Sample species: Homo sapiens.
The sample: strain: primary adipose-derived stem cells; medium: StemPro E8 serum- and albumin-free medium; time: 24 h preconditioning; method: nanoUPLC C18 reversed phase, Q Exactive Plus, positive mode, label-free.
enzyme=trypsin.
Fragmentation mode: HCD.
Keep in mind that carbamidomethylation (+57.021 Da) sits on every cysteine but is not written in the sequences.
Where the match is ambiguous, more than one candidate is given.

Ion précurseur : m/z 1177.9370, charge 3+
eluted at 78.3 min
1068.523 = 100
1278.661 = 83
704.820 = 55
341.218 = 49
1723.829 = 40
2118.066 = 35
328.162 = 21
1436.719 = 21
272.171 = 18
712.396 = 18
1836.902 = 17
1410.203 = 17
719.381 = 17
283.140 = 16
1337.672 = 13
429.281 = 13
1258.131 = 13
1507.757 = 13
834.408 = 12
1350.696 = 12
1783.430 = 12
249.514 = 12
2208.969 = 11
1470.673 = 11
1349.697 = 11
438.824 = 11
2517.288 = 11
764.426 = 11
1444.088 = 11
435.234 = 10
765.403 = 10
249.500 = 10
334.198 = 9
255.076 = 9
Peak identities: 272.171: y2, 435.234: y3, 719.381: y6, 834.408: y7, 1068.523: y9, 1278.661: y11, 1349.697: y12, 1436.719: y13, 1507.757: y14, 1723.829: y16, 1836.902: y17, 2118.066: y20, 1410.203: y27++, 341.218: b3, 712.396: b7, 283.140: internal-ANP, 328.162: internal-QAQ, 1350.696: y12 13C
Assignment: VIQAQTAFSANPANPAILSEASAPIPHDGNLYPR via the M+1 peak (likely)
Precursor neutral mass: 3530.789 Da (M+1 peak)